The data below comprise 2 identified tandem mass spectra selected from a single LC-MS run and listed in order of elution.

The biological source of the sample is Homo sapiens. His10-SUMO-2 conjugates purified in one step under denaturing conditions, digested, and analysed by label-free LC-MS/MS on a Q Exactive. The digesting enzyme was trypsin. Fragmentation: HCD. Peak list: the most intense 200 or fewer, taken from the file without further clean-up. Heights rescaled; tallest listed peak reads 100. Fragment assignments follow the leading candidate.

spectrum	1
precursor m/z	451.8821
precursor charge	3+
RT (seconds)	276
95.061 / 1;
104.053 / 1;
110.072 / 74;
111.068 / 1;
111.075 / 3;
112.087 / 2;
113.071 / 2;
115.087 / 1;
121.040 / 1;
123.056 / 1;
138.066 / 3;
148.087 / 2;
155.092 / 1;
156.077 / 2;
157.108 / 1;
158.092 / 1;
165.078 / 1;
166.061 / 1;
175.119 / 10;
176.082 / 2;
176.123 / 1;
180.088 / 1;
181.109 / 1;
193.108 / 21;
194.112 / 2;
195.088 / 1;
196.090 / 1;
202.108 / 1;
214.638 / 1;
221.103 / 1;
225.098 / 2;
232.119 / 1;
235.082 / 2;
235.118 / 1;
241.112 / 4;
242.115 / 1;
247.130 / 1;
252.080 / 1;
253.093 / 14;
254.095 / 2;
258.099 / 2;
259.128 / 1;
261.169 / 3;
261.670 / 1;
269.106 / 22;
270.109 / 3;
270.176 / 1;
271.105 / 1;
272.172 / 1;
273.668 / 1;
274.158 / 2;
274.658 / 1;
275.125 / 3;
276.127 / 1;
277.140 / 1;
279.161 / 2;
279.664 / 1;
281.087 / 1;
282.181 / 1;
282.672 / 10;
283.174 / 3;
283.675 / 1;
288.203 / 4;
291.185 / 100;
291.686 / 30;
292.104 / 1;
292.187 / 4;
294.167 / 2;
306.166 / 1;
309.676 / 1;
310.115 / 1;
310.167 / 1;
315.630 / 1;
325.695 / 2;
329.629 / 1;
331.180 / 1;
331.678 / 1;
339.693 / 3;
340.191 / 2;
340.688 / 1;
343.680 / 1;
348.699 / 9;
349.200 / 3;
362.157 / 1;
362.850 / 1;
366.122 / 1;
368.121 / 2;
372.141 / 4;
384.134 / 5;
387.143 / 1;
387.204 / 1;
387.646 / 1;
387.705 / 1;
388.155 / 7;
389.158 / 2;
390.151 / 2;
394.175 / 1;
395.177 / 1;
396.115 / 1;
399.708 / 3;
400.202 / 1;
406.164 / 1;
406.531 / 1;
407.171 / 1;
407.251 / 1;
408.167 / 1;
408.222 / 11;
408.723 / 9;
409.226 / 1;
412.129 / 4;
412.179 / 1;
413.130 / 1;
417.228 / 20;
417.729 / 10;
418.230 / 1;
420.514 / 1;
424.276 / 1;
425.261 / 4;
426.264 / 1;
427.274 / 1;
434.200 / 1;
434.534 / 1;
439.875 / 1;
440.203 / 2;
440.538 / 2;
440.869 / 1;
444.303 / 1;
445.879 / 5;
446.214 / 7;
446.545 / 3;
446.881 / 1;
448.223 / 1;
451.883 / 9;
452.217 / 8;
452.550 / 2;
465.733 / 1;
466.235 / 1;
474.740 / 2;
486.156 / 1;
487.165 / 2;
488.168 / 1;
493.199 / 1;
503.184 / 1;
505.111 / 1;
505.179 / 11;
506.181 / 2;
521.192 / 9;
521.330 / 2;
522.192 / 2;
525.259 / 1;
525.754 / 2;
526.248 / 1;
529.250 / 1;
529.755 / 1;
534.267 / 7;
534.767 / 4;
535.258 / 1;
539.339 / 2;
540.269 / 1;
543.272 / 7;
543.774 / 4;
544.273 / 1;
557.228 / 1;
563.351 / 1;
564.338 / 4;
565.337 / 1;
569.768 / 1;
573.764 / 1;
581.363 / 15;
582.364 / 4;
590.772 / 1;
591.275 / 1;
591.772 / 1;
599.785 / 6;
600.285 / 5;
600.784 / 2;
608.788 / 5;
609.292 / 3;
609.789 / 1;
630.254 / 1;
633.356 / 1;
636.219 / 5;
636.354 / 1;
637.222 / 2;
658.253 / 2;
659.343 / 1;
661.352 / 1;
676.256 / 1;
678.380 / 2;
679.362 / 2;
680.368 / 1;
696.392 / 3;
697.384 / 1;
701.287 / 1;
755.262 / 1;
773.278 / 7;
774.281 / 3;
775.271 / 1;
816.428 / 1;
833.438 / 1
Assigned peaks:
* 175.119 = y(1)
* 288.203 = y(2)
* 444.303 = y(3)
* 581.363 = y(4)
* 291.185 = y(4)^2
* 696.392 = y(5)
* 348.699 = y(5)^2
* 417.228 = y(6)^2
* 474.740 = y(7)^2
* 543.272 = y(8)^2
* 608.788 = y(9)^2
* 269.106 = b(2)
* 406.164 = b(3)
* 521.192 = b(4)
* 658.253 = b(5)
* 329.629 = b(5)^2
* 773.278 = b(6)
* 387.143 = b(6)^2
* 157.108 = y(1)-H2O
* 158.092 = y(1)-NH3
* 427.274 = y(3)-NH3
* 563.351 = y(4)-H2O
* 564.338 = y(4)-NH3
* 282.672 = y(4)-NH3^2
* 679.362 = y(5)-NH3
* 816.428 = y(6)-NH3
* 465.733 = y(7)-H2O^2
* 534.267 = y(8)-H2O^2
* 599.785 = y(9)-H2O^2
* 388.155 = b(3)-H2O
* 503.184 = b(4)-H2O
* 755.262 = b(6)-H2O
* 241.112 = a(2)
* 493.199 = a(4)
* 630.254 = a(5)
* 445.879 = precursor-H2O^3
* 451.883 = precursor^3
* 225.098 = int HD-CO
* 253.093 = int HD
* 294.167 = int HR
* 368.121 = int DHN[Deamidated]
* 384.134 = int MHD
* 390.151 = int HDH
* 407.251 = int HRL
* 505.179 = int HDHN[Deamidated]
* 104.053 = immonium M
* 110.072 = immonium H
* 112.087 = immonium R-NH3
* 111.075 = immonium H M+1
* 176.123 = y(1) M+1
* 242.115 = a(2) M+1
* 254.095 = int HD M+1
* 270.109 = b(2) M+1
* 283.174 = y(4)-NH3^2 M+1
* 283.675 = y(4)-NH3^2 M+2
* 291.686 = y(4)^2 M+1
* 292.187 = y(4)^2 M+2
* 349.200 = y(5)^2 M+1
* 387.646 = b(6)^2 M+1
* 389.158 = b(3)-H2O M+1
* 407.171 = b(3) M+1
* 417.729 = y(6)^2 M+1
* 418.230 = y(6)^2 M+2
* 446.214 = precursor-H2O^3 M+1
* 446.545 = precursor-H2O^3 M+2
* 446.881 = precursor-H2O^3 M+3
* 452.217 = precursor^3 M+1
* 452.550 = precursor^3 M+2
* 506.181 = int HDHN[Deamidated] M+1
* 522.192 = b(4) M+1
* 534.767 = y(8)-H2O^2 M+1
* 543.774 = y(8)^2 M+1
* 544.273 = y(8)^2 M+2
* 565.337 = y(4)-NH3 M+1
* 582.364 = y(4) M+1
* 600.285 = y(9)-H2O^2 M+1
* 600.784 = y(9)-H2O^2 M+2
* 609.292 = y(9)^2 M+1
* 609.789 = y(9)^2 M+2
* 680.368 = y(5)-NH3 M+1
* 774.281 = b(6) M+1
Leading candidate: HMHDHN[Deamidated]HRLR 99%
Precursor error: -1.8 ppm
Cleavages seen: 9 of 9
From protein: Zinc transporter ZIP10 (SLC39A10, Q9ULF5)
Residues whose order the peaks leave open: none

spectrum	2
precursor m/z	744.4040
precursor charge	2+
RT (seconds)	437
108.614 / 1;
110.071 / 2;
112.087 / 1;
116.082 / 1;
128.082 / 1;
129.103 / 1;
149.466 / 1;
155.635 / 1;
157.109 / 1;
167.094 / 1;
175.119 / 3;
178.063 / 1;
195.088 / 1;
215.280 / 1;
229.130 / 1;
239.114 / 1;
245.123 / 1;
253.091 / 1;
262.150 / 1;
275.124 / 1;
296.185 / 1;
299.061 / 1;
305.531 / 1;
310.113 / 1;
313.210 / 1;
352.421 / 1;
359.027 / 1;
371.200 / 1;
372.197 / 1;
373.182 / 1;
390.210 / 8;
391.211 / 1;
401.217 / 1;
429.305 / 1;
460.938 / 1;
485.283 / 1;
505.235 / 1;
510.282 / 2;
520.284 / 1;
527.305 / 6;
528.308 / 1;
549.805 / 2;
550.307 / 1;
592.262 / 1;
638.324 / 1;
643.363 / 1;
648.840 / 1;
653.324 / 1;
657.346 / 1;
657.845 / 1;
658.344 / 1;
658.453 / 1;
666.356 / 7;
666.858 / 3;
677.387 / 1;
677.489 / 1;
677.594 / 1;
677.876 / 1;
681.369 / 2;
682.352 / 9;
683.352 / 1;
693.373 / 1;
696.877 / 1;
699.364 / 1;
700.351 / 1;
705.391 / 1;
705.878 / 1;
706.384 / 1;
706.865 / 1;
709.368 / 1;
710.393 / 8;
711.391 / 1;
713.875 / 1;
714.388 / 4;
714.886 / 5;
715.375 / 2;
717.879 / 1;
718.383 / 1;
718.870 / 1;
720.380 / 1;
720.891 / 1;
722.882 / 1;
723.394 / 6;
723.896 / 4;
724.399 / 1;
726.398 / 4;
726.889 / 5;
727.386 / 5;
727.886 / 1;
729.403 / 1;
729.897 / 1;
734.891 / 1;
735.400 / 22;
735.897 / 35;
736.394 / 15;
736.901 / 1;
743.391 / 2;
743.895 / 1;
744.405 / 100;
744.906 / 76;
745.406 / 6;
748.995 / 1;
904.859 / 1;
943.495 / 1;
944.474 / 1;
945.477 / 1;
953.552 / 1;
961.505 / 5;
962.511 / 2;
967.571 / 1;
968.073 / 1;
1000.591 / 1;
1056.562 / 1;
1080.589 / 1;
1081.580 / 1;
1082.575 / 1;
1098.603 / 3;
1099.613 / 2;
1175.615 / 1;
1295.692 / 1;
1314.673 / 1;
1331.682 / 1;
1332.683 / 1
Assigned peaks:
* 175.119 = y(1)
* 262.150 = y(2)
* 390.210 = y(3)
* 505.235 = y(4)
* 592.262 = y(5)
* 961.505 = y(8)
* 666.356 = y(11)^2
* 313.210 = b(2)
* 527.305 = b(4)
* 1098.603 = b(9)
* 549.805 = b(9)^2
* 657.346 = b(11)^2
* 157.109 = y(1)-H2O
* 245.123 = y(2)-NH3
* 372.197 = y(3)-H2O
* 373.182 = y(3)-NH3
* 943.495 = y(8)-H2O
* 944.474 = y(8)-NH3
* 1314.673 = y(11)-NH3
* 657.845 = y(11)-NH3^2
* 296.185 = b(2)-NH3
* 510.282 = b(4)-NH3
* 1080.589 = b(9)-H2O
* 1081.580 = b(9)-NH3
* 1295.692 = b(11)-H2O
* 648.840 = b(11)-NH3^2
* 735.400 = precursor-H2O^2
* 735.897 = precursor-NH3^2
* 744.405 = precursor^2
* 112.087 = immonium R-NH3
* 391.211 = y(3) M+1
* 528.308 = b(4) M+1
* 550.307 = b(9)^2 M+1
* 658.344 = y(11)-NH3^2 M+1
* 666.858 = y(11)^2 M+1
* 736.394 = precursor-NH3^2 M+1
* 736.901 = precursor-NH3^2 M+2
* 744.906 = precursor^2 M+1
* 745.406 = precursor^2 M+2
* 945.477 = y(8)-NH3 M+1
* 962.511 = y(8) M+1
* 1082.575 = b(9)-NH3 M+1
* 1099.613 = b(9) M+1
Leading candidate: RRVDQLKSDQSR 99%
Precursor error: -2.0 ppm
Cleavages seen: 8 of 11
From protein: Keratin, type II cytoskeletal 1 (KRT1, P04264)
Residues whose order the peaks leave open: V3-D4, Q5-K7